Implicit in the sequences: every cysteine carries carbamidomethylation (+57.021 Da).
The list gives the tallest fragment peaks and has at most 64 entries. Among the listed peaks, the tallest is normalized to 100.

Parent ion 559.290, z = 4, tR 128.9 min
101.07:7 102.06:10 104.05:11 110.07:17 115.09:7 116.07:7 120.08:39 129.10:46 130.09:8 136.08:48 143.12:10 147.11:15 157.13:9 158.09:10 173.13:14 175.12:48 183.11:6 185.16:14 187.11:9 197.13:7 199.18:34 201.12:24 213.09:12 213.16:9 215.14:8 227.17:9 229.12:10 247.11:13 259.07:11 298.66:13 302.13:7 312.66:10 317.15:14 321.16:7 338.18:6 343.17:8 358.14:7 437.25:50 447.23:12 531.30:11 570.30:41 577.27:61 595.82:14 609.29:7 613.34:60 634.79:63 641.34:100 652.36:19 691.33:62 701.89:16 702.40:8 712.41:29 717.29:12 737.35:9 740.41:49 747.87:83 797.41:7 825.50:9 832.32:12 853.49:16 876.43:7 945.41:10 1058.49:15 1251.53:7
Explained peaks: y1 +R at 175.12 | y2 +Y at 338.18 | y3 +V at 437.25 | y5 +GD at 609.29 | y6 +Q at 737.35 | y7^2+ +R at 447.23 | y9^2+ +ME at 577.27 | y10^2+ +D at 634.79 | y11^2+ +I at 691.33 | y12^2+ +L at 747.87 | y13^2+ +V at 797.41 | b3 +ARD at 343.17 | b5 +IN at 570.30 | b6 +A at 641.34 | b7 +V at 740.41 | b8 +L at 853.49 | y1-NH3 at 158.09 | y2-NH3 at 321.16 | y7-NH3 at 876.43 | y10-NH3 at 1251.53 | b6-NH3^2+ at 312.66 | a6 at 613.34 | a7 at 712.41 | int(VL-CO) at 185.16 | int(LI-CO) at 199.18 | int(DI-CO) at 201.12 | int(VL) at 213.16 | int(LI) at 227.17 | int(DI) at 229.12 | Q immonium at 101.07 | E immonium at 102.06 | M immonium at 104.05 | Y immonium at 136.08
Best candidate: ARDINAVLIDMERQGDVYR - 0.99
Formula: C94H156N30O31S | Explained intensity: 69% | Cleavages seen: 13 of 18 | Species: Homo sapiens | Precursor neutral mass: 2233.131 Da

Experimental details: The sample was taken from Homo sapiens. The sample: material: peripheral blood mononuclear cells; treatment: inflammatory stimulation plus dexamethasone; extract: nuclear proteins; method: Q Exactive LC-MS/MS. Cleavage enzyme: trypsin. Fragmentation type: HCD.